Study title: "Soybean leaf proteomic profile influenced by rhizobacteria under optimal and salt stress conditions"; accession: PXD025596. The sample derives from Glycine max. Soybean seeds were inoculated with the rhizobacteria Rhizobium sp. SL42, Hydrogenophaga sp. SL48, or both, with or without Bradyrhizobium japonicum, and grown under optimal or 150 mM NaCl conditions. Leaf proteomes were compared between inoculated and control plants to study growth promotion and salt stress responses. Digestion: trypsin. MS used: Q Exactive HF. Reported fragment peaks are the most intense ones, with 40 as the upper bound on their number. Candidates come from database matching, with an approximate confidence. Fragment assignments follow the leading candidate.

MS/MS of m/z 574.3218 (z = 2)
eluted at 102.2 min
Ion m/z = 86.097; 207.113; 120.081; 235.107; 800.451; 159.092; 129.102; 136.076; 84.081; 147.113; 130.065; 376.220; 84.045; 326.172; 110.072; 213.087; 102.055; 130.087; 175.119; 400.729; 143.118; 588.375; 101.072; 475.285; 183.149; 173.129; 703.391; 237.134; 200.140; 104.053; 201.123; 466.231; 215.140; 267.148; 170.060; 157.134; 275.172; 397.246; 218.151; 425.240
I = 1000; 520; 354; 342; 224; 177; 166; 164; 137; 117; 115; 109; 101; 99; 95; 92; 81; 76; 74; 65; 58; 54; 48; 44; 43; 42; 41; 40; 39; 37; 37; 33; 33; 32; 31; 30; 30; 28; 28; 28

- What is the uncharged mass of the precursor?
  Evaluating 2 × (m/z − 1.00728) gives 1146.629 Da.

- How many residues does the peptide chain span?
  It has 11 residues.

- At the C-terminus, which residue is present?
  Lysine, written K.

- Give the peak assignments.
  86.097: L/I immonium
207.113: a2
120.081: F immonium
235.107: b2
800.451: y8
129.102: y1-H2O
84.081: K-NH3 immonium
147.113: y1
376.220: y4
326.172: int(IPD)
213.087: int(PD)
130.087: y1-NH3
400.729: y8^2+
588.375: y6
475.285: y5
200.140: y2-H2O
201.123: y2-NH3
218.151: y2
425.240: int(PDLV)

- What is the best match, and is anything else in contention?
  SFIPDLVSAAK
Confidence: 99%

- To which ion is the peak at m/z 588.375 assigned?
  m/z 588.375 is assigned as y6, that is, the last 6 residues (LVSAAK), charge 1+.

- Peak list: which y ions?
  y1, y2, y4, y5, y6 and y8.